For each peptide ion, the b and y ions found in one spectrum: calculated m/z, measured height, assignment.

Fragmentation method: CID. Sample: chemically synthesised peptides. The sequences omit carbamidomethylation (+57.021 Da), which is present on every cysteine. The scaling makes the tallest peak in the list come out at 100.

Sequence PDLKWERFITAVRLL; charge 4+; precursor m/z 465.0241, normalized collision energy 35
132.102	1	y1
201.147	1	y3^2
213.087	10	b2
227.637	2	b4^2
245.186	2	y2
250.681	4	y4^2
286.200	3	y5^2
309.168	1	b7^3
320.676	4	b5^2
326.171	6	b3
336.724	3	y6^2
358.191	3	b8^3
385.198	2	b6^2
393.266	1	y7^2
395.885	10	b9^3
401.287	26	y3
406.584	1	y10^3
429.568	29	b10^3
453.247	7	b11^3
454.266	27	b4
463.248	1	b7^2
468.610	1	y11^3
486.270	1	b12^3
500.355	51	y4
511.308	9	y12^3
536.782	5	b8^2
538.303	12	b13^3
544.851	7	y9^2
549.003	47	y13^3
571.393	50	y5
575.998	4	b14^3
587.345	100	y14^3
593.324	13	b9^2
609.372	22	y10^2
640.345	1	b5
643.848	19	b10^2
672.440	17	y6
679.367	17	b11^2
702.411	33	y11^2
728.901	1	b12^2
766.459	3	y12^2
769.388	1	b6
785.524	1	y7
806.952	1	b13^2
863.494	1	b14^2
925.489	1	b7
932.593	1	y8
1072.557	1	b8
1088.694	1	y9

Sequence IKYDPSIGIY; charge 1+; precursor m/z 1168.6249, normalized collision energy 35
352.187	1	y3
405.250	1	b3
465.271	1	y4
520.277	8	b4
552.303	1	y5
617.329	2	b5
649.356	63	y6
704.361	7	b6
764.383	5	y7
817.445	44	b7
874.467	15	b8
927.446	3	y8
987.551	100	b9
1055.541	3	y9

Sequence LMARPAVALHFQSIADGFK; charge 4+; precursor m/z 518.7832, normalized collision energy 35
147.113	1	y1
176.105	1	y3^2
233.618	7	y4^2
236.639	7	b4^2
245.132	71	b2
269.137	4	y5^2
285.165	5	b5^2
294.181	5	y2
316.169	5	b3
320.684	7	b6^2
351.203	55	y3
354.208	8	b10^3
369.195	6	y7^2
370.218	22	b7^2
383.861	6	y10^3
403.230	13	b11^3
405.736	21	b8^2
433.224	18	y8^2
445.235	9	y12^3
462.278	33	b9^2
466.230	26	y4
472.270	18	b4
474.927	46	b13^3
478.258	9	y13^3
506.759	57	y9^2
512.622	24	b14^3
530.808	22	b10^2
534.288	39	y15^3
536.301	6	b15^3
537.267	69	y5
574.643	6	b16^3
575.288	21	y10^2
586.321	20	y16^3
604.342	66	b11^2
610.000	61	y17^3
631.830	18	y11^2
640.360	20	b6
650.351	14	y6
667.349	88	y12^2
668.371	36	b12^2
711.887	100	b13^2
716.883	28	y13^2
737.383	22	y7
739.428	45	b7
752.401	9	y14^2
768.429	22	b14^2
803.948	7	b15^2
810.465	8	b8
861.461	4	b16^2
865.441	9	y8
878.978	1	y16^2
914.497	1	y17^2
923.549	8	b9
963.506	1	b18^2
1012.510	9	y9
1149.569	2	y10

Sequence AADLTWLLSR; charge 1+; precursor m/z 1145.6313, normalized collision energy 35
371.193	1	b4
375.235	1	y3
472.240	1	b5
488.319	1	y4
658.320	2	b6
674.398	2	y5
771.404	3	b7
775.446	2	y6
884.488	1	b8
888.530	100	y7
971.520	1	b9
1003.557	6	y8
1074.594	1	y9

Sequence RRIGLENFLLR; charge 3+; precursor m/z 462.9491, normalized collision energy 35
157.108	6	b2^2
175.119	41	y1
201.147	1	y3^2
213.650	1	b3^2
242.161	5	b4^2
274.681	3	y4^2
288.203	34	y2
298.703	10	b5^2
313.210	3	b2
363.224	61	b6^2
396.224	1	y6^2
401.287	49	y3
420.246	45	b7^2
426.294	3	b3
452.766	3	y7^2
483.315	2	b4
493.780	66	b8^2
537.819	1	y9^2
548.355	39	y4
550.322	100	b9^2
596.399	2	b5
606.864	65	b10^2
615.870	23	y10^2
662.398	55	y5
725.442	1	b6
791.441	8	y6
839.485	1	b7
904.525	2	y7
961.547	3	y8
986.553	1	b8
1074.631	5	y9
1099.637	2	b9
1212.721	1	b10

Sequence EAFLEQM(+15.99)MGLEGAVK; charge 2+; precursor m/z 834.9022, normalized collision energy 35
246.181	14	y2
317.218	12	y3
337.198	10	y7^2
348.155	28	b3
374.240	65	y4
461.239	16	b4
476.236	6	y9^2
503.282	81	y5
540.265	16	y10^2
590.282	39	b5
604.786	14	y11^2
616.366	51	y6
661.328	76	y12^2
673.388	95	y7
718.341	42	b6
734.862	62	y13^2
770.381	42	y14^2
804.428	96	y8
865.376	27	b7
951.464	69	y9
996.417	25	b8
1053.438	14	b9
1079.522	100	y10
1166.522	18	b10
1208.565	64	y11
1295.565	21	b11
1321.649	10	y12
1352.586	7	b12
1468.717	1	y13
1522.692	6	b14

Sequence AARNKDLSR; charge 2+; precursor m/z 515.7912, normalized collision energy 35
175.119	10	y1
262.151	8	y2
271.164	4	b5^2
299.183	7	b3
328.677	2	b6^2
366.704	2	y6^2
375.235	100	y3
385.219	14	b7^2
413.226	6	b4
444.754	3	y7^2
480.273	11	y8^2
490.262	24	y4
541.320	6	b5
618.357	7	y5
656.347	84	b6
732.400	9	y6
769.432	3	b7
856.464	8	b8

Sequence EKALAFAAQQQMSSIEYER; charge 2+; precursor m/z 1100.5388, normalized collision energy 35
329.182	5	b3
442.266	6	b4
467.225	55	y3
513.303	18	b5
596.267	74	y4
635.790	4	y10^2
659.335	7	b12^2
660.372	11	b6
709.352	32	y5
731.409	26	b7
735.338	2	y12^2
746.367	6	b14^2
796.384	44	y6
802.446	25	b8
844.391	11	y14^2
867.430	9	b16^2
883.416	100	y7
930.504	38	b9
936.451	27	y16^2
971.970	11	y17^2
1013.483	2	b18^2
1014.456	78	y8
1058.563	32	b10
1142.515	73	y9
1186.621	22	b11
1270.573	66	y10
1317.662	24	b12
1398.632	45	y11
1404.694	10	b13
1469.669	75	y12
1491.726	6	b14
1540.706	46	y13
1604.810	17	b15
1687.774	30	y14
1733.853	4	b16
1758.812	13	y15
1871.896	1	y16
1942.933	1	y17

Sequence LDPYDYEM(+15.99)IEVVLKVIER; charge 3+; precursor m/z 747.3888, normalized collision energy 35
229.118	2	b2
304.162	1	y2
326.171	1	b3
379.250	1	y6^2
417.246	1	y3
428.784	1	y7^2
478.319	2	y8^2
489.234	1	b4
516.314	2	y4
542.840	1	y9^2
599.382	1	y10^2
604.261	3	b5
644.409	1	y5
737.421	5	y12^2
757.493	1	y6
767.325	2	b6
818.953	16	y13^2
856.561	1	y7
876.466	31	y14^2
896.367	1	b7
912.460	1	b15^2
955.630	1	y8
957.998	16	y15^2
969.002	1	b16^2
1006.524	100	y16^2
1033.524	1	b17^2
1043.403	1	b8
1064.038	6	y17^2
1084.672	1	y9
1156.487	1	b9
1197.757	1	y10
1285.529	1	b10
1344.792	1	y11
1384.598	1	b11
1473.834	1	y12
1483.666	1	b12
1596.750	1	b13

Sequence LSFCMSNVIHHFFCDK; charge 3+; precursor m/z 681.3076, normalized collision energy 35
201.123	1	b2
262.140	1	y2
285.123	1	y4^2
348.192	1	b3
422.170	1	y3
427.187	2	y6^2
495.716	7	y7^2
508.222	3	b4
552.258	7	y8^2
569.239	2	y4
595.278	1	b10^2
601.792	2	y9^2
639.263	3	b5
658.814	8	y10^2
702.330	18	y11^2
716.307	3	y5
726.295	1	b6
737.342	1	b12^2
767.850	34	y12^2
810.876	1	b13^2
840.338	3	b7
847.865	84	y13^2
853.366	4	y6
890.891	1	b14^2
921.400	100	y14^2
939.406	2	b8
948.405	7	b15^2
964.916	49	y15^2
990.425	4	y7
1052.490	1	b9
1103.509	1	y8
1189.549	1	b10
1202.578	1	y9
1316.620	1	y10
1326.608	1	b11
1403.652	1	y11
1473.677	1	b12
1534.693	1	y12

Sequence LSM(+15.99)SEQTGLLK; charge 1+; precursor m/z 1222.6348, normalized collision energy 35
348.159	2	b3
373.281	1	y3
430.302	39	y4
435.191	1	b4
531.350	100	y5
564.233	7	b5
659.409	88	y6
692.292	18	b6
788.451	35	y7
793.340	12	b7
850.361	28	b8
875.483	50	y8
963.445	94	b9
1022.519	27	y9
1076.529	98	b10
1109.551	7	y10

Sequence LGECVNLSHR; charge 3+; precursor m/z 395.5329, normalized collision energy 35
156.593	1	y2^2
171.113	6	b2
175.119	2	y1
200.109	2	y3^2
256.651	3	y4^2
300.155	2	b3
312.178	4	y2
313.672	3	y5^2
363.206	2	y6^2
399.210	1	y3
443.222	12	y7^2
460.186	2	b4
505.740	1	b9^2
507.743	20	y8^2
512.294	5	y4
536.254	100	y9^2
559.254	1	b5
626.337	3	y5
673.297	5	b6
725.405	1	y6
786.381	1	b7
873.413	1	b8
885.436	1	y7

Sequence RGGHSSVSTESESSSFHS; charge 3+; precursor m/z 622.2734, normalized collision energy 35
204.609	3	b4^2
214.130	1	b2
239.108	2	y4^2
243.109	9	y2
248.125	5	b5^2
271.151	2	b3
282.624	22	y5^2
291.641	10	b6^2
326.140	1	y6^2
341.175	21	b7^2
384.691	18	b8^2
390.177	7	y3
408.210	14	b4
434.178	2	y8^2
435.215	10	b9^2
477.209	30	y4
495.242	6	b5
498.699	3	y9^2
499.736	63	b10^2
543.252	35	b11^2
549.223	8	y10^2
564.241	37	y5
582.274	13	b6
592.739	10	y11^2
607.773	48	b12^2
642.273	18	y12^2
651.273	100	y6
651.289	100	b13^2
681.343	32	b7
685.789	16	y13^2
694.805	20	b14^2
729.305	8	y14^2
738.321	9	b15^2
768.375	14	b8
780.316	31	y7
797.834	2	y15^2
811.856	5	b16^2
826.345	2	y16^2
867.348	79	y8
869.422	10	b9
880.385	2	b17^2
996.391	20	y9
998.465	9	b10
1085.497	1	b11
1097.438	12	y10
1184.470	16	y11
1214.540	1	b12
1283.539	2	y12
1301.572	1	b13
1370.571	1	y13
1388.604	1	b14
1457.603	1	y14